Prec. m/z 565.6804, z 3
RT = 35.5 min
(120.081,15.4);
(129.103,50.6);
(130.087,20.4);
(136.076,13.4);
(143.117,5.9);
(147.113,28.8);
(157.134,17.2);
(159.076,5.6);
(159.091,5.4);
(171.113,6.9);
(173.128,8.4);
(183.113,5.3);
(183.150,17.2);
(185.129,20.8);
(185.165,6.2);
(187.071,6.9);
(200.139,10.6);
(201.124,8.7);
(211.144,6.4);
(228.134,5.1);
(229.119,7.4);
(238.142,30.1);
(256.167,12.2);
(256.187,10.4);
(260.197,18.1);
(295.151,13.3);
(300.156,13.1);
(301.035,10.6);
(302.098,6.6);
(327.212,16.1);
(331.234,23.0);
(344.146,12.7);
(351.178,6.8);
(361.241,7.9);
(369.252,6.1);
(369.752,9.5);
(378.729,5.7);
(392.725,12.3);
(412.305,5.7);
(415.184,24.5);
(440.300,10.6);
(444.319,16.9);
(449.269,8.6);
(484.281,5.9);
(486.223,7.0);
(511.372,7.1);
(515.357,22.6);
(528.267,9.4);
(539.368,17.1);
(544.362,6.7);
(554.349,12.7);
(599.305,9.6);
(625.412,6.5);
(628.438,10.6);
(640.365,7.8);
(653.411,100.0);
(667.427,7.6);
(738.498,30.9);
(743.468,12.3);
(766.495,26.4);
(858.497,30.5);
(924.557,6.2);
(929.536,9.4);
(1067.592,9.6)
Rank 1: VARIVNLADDLALALK
Confidence: 0.99
Next best: none close
Monoisotopic mass: 1694.0091 Da | Error: +6.1 ppm | Explained intensity: 71% | From protein: DNA translocase FtsK 2 (ftsK, A0A0K2G7I9) | Residues: 360-375 | Protein's organism: Nitrospira moscoviensis | Order not fixed by the main ion series: V1-A2
Assigned peaks:
y1-H2O: 129.103
y1-NH3: 130.087
a2: 143.117
y1: 147.113
int. LA-CO: 157.134
int. AD-CO: 159.076
b2: 171.113
int. LA: 185.129
int. AD: 187.071
int. NL-CO: 200.139
int. DL-CO: 201.124
int. NL: 228.134
int. DL: 229.119
int. ALA: 256.167
y2: 260.197
int. LAD: 300.156
int. ADD: 302.098
b3: 327.212
y3: 331.234
int. DDL: 344.146
int. LALA: 369.252
a4: 412.305
int. LADD: 415.184
b4: 440.300
y4: 444.319
a5: 511.372
y5: 515.357
b5: 539.368
a6: 625.412
y6: 628.438
b6: 653.411
a7: 738.498
y7: 743.468
b7: 766.495
y8: 858.497
y9: 929.536
b10: 1067.592

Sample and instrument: The sample under study is from Nitrospira moscoviensis. The sample: strain: M-1; genome: NZ_CP011801.1; material: cells; medium: NOB mineral salts medium with nitrite; setting: membrane bioreactor, steady state; extract: membrane protein fraction (DDM solubilised). The peptides result from digestion with trypsin. MS instrument: Q Exactive.